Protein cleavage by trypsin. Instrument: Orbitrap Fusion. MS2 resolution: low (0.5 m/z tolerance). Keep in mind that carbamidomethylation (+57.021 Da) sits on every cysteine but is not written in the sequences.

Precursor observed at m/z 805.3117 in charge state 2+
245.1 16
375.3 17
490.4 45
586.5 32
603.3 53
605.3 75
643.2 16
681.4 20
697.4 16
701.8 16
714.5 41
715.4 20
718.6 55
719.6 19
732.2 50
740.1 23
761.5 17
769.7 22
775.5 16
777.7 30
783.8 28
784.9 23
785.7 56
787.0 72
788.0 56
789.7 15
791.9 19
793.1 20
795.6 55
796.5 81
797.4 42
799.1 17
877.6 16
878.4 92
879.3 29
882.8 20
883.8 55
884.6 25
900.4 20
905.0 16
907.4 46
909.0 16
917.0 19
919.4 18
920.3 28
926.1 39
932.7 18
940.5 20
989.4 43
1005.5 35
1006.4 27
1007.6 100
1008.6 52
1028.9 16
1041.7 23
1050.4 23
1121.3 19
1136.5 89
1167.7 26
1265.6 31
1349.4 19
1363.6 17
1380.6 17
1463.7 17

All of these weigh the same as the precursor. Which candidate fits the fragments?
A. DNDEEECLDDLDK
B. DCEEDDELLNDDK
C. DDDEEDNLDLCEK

Best fit: A

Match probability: 0.99
Peak annotations:
375.3 → y3+
490.4 → y4+
605.3 → y5+
718.6 → y6+
878.4 → y7+
1007.6 → y8+
1136.5 → y9+
1265.6 → y10+
1380.6 → y11+
603.3 → b5+
732.2 → b6+
1005.5 → b8+
1463.7 → b12+
245.1 → y2-NH3+
1363.6 → y11-NH3+
796.5 → prec-H2O++
719.6 → y6+ iso1
879.3 → y7+ iso1
1006.4 → b8+ iso1
1008.6 → y8+ iso1